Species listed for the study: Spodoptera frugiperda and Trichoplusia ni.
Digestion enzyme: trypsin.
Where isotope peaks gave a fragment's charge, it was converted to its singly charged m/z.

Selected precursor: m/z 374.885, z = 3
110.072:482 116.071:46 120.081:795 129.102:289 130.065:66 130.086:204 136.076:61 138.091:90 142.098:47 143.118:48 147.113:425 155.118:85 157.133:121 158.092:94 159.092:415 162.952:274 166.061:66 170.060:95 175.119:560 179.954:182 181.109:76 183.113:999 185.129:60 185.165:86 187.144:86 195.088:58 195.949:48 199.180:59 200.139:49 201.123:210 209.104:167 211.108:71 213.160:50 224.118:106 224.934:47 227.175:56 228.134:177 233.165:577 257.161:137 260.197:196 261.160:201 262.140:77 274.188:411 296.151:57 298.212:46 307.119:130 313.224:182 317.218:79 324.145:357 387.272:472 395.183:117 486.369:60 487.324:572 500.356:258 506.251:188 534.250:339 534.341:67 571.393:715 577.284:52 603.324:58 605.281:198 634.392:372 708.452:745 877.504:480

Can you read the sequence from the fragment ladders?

Converting the precursor at m/z 374.885 (3+) to neutral mass gives 1121.633 Da.

Reading from the C-terminal end, the y series starts at water plus a proton (19.018):
y1 175.119: +156.101 = R
y2 274.188: +99.069 = V
y3 387.272: +113.084 = L/I
y4 500.356: +113.084 = L/I
y5 571.393: +71.037 = A
y6 708.452: +137.059 = H
Mass difference, last y ion to MH+: 414.19 = a gap, not read here

Combined: [414.19]HALLVR. These steps give only the mass of each gap. L stands for leucine or isoleucine, which have the same mass.

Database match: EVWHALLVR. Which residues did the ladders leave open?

414.19: EVW, 414.190 by calculation
Total: 1121.635 Da calculated, 1121.633 Da from the precursor.

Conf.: 0.99
Peak identities:
mz,ion
708.452,y6
571.393,y5
175.119,y1
110.072,H immonium
877.504,y7-NH3
387.272,y3
159.092,W immonium
274.188,y2
534.250,b4-H2O
500.356,y4
201.123,a2
605.281,b5-H2O
257.161,y2-NH3
395.183,int WHA
158.092,y1-NH3
211.108,b2-H2O
298.212,int ALL